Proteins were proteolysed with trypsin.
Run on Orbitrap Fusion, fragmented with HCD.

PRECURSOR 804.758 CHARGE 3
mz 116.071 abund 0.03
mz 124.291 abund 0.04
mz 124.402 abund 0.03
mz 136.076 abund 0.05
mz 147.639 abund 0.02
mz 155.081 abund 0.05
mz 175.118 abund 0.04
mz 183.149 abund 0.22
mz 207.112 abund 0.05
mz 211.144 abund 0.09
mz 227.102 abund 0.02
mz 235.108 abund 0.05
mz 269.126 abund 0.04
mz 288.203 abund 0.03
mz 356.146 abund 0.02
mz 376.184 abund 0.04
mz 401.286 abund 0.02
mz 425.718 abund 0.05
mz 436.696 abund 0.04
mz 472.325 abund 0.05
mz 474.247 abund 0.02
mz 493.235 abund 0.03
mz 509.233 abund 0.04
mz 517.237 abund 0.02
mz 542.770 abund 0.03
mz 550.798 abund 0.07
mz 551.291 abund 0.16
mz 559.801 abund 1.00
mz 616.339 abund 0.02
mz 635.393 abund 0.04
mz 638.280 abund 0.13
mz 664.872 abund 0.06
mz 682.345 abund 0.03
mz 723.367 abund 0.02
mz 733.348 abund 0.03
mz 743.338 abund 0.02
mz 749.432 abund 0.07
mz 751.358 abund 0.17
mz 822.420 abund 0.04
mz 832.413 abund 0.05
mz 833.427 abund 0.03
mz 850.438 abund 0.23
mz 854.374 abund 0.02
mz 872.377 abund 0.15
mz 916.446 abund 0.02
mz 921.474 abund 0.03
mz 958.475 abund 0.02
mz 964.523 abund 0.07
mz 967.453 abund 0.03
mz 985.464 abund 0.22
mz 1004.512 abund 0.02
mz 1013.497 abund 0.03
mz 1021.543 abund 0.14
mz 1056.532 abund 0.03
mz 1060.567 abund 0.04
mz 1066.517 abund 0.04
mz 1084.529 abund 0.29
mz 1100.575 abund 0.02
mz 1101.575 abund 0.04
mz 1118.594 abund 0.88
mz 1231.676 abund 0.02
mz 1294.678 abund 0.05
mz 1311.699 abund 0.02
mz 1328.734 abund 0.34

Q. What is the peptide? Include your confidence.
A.
1. YAPAGGPEELVPIPGNTNYAILR 99%

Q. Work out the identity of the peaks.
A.
m/z 136.076: immonium Y
m/z 155.081: GP internal
m/z 175.118: y1+
m/z 183.149: PI-CO internal
m/z 207.112: a2+
m/z 211.144: PI internal
m/z 227.102: PE internal
m/z 235.108: b2+
m/z 269.126: PGN internal
m/z 288.203: y2+
m/z 356.146: PEE internal
m/z 401.286: y3+
m/z 472.325: y4+
m/z 474.247: y8-NH3++
m/z 509.233: PAGGPE internal
m/z 517.237: b6+
m/z 550.798: y10-H2O++
m/z 551.291: y10-NH3++
m/z 559.801: y10++
m/z 616.339: y11++
m/z 635.393: y5+
m/z 664.872: y12++
m/z 743.338: b8+
m/z 749.432: y6+
m/z 854.374: b9-H2O+
m/z 872.377: b9+
m/z 964.523: y8+
m/z 967.453: b10-H2O+
m/z 985.464: b10+
m/z 1004.512: y9-NH3+
m/z 1021.543: y9+
m/z 1056.532: a11+
m/z 1066.517: b11-H2O+
m/z 1084.529: b11+
m/z 1100.575: y10-H2O+
m/z 1101.575: y10-NH3+
m/z 1118.594: y10+
m/z 1231.676: y11+
m/z 1294.678: b13+
m/z 1311.699: y12-NH3+
m/z 1328.734: y12+

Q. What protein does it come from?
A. Collagen type XII alpha 1 chain (Col12a1, A0A0G2KAJ7), residues 1880 to 1902.